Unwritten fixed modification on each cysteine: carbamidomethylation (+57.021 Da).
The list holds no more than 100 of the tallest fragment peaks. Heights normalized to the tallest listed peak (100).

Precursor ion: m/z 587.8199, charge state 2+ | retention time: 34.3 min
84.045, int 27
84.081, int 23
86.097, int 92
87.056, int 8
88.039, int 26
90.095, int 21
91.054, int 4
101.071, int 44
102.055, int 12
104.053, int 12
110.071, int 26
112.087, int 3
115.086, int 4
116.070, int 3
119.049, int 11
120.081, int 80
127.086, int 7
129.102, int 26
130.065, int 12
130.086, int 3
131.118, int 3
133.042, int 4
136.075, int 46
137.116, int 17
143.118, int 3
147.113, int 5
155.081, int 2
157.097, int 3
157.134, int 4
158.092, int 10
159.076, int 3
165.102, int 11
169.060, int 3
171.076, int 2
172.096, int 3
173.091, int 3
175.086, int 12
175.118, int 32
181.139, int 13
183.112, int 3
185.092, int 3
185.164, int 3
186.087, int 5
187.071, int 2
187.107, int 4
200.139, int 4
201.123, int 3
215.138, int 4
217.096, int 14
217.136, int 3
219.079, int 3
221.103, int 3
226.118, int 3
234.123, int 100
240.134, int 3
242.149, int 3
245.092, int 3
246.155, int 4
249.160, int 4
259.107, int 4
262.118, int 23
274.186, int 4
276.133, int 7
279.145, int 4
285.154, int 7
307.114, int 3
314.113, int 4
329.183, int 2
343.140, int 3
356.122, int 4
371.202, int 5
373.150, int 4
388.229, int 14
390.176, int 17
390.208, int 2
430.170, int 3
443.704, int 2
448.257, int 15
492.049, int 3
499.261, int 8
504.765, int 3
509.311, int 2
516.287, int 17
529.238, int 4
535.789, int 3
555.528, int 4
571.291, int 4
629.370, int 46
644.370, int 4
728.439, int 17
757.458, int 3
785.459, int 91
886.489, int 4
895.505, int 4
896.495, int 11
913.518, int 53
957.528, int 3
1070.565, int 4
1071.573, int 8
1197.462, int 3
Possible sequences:
* NFQGVLQNVR (confidence 0.99)
Modified residues: none
Precursor error: -0.2 ppm
Explained intensity: 63%
Backbone bonds with an ion: 8 of 9
Order taken from the database: N1-F2
Interpreted peaks: 234.12 [a2], 86.10 [immonium L/I], 785.46 [y7], 120.08 [immonium F], 913.52 [y8], 629.37 [y5], 101.07 [immonium Q], 175.12 [y1], 84.05 [immonium Q-NH3], 129.10 [int GV-CO], 262.12 [b2], 390.18 [b3], 516.29 [y4], 728.44 [y6], 388.23 [y3], 896.50 [y8-NH3], 158.09 [y1-NH3], 87.06 [a1], 499.26 [y4-NH3], 276.13 [int FQ], 285.15 [int QGV], 371.20 [y3-NH3], 186.09 [int QG], 373.15 [b3-NH3], 274.19 [y2], 529.24 [b5-NH3], 242.15 [int LQ], 157.10 [int GV], 430.17 [b4-NH3], 245.09 [b2-NH3], 112.09 [immonium R-NH3]

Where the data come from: Biological source: Homo sapiens. Conditioned medium (secretome) from SILAC-labelled POPX2-knockdown and control MDA-MB-231 cells, mixed, fractionated into 10 fractions, digested and analysed by LC-MS/MS on a Q Exactive. Sample details: strain: MDA-MB-231; material: conditioned medium (secretome); method: SILAC, Q Exactive. The fragments were produced by HCD.